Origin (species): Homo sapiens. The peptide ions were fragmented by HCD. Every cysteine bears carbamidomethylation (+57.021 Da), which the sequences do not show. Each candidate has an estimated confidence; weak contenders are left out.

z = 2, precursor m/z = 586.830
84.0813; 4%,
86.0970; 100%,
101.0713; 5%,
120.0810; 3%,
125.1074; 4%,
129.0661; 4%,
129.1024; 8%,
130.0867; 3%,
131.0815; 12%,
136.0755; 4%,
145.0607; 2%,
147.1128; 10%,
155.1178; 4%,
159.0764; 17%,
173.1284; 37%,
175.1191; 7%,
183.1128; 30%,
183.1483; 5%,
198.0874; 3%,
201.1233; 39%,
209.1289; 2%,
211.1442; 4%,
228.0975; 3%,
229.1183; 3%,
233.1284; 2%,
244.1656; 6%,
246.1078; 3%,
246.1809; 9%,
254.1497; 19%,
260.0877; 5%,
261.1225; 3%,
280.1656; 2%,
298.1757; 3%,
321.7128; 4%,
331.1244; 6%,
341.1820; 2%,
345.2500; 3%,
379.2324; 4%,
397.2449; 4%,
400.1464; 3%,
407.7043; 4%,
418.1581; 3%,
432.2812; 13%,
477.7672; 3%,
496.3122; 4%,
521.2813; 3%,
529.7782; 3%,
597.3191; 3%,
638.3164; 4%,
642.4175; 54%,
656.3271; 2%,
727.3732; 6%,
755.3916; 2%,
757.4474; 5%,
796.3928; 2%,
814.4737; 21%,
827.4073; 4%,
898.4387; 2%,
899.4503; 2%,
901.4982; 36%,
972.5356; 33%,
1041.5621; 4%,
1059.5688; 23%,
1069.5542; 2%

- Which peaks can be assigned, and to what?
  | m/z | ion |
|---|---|
| 147.11 | y1 +K |
| 246.18 | y2 +V |
| 345.25 | y3 +V |
| 432.28 | y4 +S |
| 642.42 | y6 +PI |
| 321.71 | y6 2+ |
| 757.45 | y7 +D |
| 814.47 | y8 +G |
| 901.50 | y9 +S |
| 972.54 | y10 +A |
| 1059.57 | y11 +S |
| 201.12 | b2 +LS |
| 129.10 | y1-H2O |
| 130.09 | y1-NH3 |
| 477.77 | y10-H2O 2+ |
| 1041.56 | y11-H2O |
| 521.28 | y11-H2O 2+ |
| 183.11 | b2-H2O |
| 254.15 | b3-H2O |
| 341.18 | b4-H2O |
| 173.13 | a2 |
| 244.17 | a3 |
| 131.08 | int(SA-CO) |
| 145.06 | int(SG) |
| 159.08 | int(SA) |
| 183.15 | int(PI-CO) |
| 211.14 | int(PI) |
| 228.10 | int(SAS-H2O) |
| 246.11 | int(SAS) |
| 260.09 | int(SGD) |
| 280.17 | int(PIS-H2O) |
| 298.18 | int(PIS) |
| 331.12 | int(ASGD) |
| 397.24 | int(PISV) |
| 496.31 | int(PISVV) |
| 84.08 | immonium K-NH3 |
| 86.10 | immonium L/I |

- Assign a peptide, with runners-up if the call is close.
  LSASGDPISVVK, probability 99%

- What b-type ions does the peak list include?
  b2.

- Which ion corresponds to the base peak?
  The peak at m/z 86.0970 is the ion immonium L/I, which here means the immonium ion of leucine or isoleucine.